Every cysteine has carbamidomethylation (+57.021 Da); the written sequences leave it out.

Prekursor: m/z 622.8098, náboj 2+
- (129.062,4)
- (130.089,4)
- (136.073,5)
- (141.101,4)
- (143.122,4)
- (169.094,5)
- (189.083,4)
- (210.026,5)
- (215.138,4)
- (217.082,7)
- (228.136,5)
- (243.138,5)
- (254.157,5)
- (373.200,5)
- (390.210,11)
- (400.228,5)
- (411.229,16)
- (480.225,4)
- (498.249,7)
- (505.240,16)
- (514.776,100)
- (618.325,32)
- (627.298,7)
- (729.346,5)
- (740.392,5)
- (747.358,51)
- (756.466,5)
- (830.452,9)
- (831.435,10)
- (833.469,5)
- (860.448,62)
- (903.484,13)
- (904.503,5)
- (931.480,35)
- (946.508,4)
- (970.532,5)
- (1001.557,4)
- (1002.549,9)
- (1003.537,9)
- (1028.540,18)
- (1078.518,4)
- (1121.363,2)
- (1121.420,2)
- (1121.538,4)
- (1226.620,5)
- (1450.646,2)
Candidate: DTPALELDSQR
P(correct): 99%
Mods: none | Elemental formula: C51H85N15O21 | Calculated monoisotopic mass: 1243.6044 Da | Precursor error: +0.5 ppm | Bonds covered: 7 of 10 | Neutral mass: 1243.605 Da | Order not shown by the fragments: D1-T2, S9-R11
Assignments: 514.776 -> y9^2, 860.448 -> y7, 747.358 -> y6, 931.480 -> y8, 618.325 -> y5, 1028.540 -> y9, 505.240 -> y4, 390.210 -> y3, 217.082 -> b2, 627.298 -> b6, 498.249 -> b5, 729.346 -> y6-H2O, 740.392 -> b7, 189.083 -> a2

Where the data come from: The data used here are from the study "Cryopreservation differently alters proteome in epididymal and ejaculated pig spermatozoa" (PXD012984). Sample origin: Sus scrofa domesticus. Sample details: material: spermatozoa. The digestion used trypsin. Acquisition instrument: TripleTOF 5600.